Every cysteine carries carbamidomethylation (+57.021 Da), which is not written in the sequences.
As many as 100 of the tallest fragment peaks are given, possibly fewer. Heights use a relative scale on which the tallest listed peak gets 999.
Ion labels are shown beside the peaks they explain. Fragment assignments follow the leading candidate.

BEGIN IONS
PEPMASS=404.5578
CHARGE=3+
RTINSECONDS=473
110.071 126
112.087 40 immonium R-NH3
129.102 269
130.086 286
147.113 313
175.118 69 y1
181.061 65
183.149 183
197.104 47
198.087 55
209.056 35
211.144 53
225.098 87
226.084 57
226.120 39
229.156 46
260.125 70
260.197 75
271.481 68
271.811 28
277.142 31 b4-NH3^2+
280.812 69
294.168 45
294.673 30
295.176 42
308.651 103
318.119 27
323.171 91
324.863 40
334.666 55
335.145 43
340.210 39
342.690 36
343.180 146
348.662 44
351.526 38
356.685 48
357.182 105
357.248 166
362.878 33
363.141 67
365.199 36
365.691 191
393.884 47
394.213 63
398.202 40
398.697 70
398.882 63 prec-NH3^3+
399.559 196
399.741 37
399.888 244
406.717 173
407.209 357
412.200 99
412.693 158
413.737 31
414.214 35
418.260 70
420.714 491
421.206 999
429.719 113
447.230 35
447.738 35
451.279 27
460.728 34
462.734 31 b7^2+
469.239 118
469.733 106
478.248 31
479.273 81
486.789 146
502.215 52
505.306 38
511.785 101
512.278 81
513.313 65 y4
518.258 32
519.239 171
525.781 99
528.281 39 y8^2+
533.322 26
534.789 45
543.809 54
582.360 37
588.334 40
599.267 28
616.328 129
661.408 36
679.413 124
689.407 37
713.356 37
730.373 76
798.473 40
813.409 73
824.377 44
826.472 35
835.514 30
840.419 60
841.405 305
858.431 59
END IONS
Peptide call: RQEREPQLR
Confidence: probable
PTMs: none
Molecular formula: C49H86N20O16
Calculated monoisotopic mass: 1210.6531 Da
Precursor mass error: -1.2 ppm
Cleavages seen: 4 of 8
Taxon: Bos taurus
Precursor neutral mass: 1210.652 Da

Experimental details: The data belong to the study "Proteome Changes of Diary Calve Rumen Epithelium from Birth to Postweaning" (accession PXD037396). In terms of species, the sample is from Bos taurus. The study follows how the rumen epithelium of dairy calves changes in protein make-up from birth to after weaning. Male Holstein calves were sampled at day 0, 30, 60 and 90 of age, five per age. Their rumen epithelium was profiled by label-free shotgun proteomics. Sample details: strain: Holstein; material: rumen epithelium. The digest was prepared with trypsin. Acquisition details: instrument Q Exactive HF, fragmentation HCD.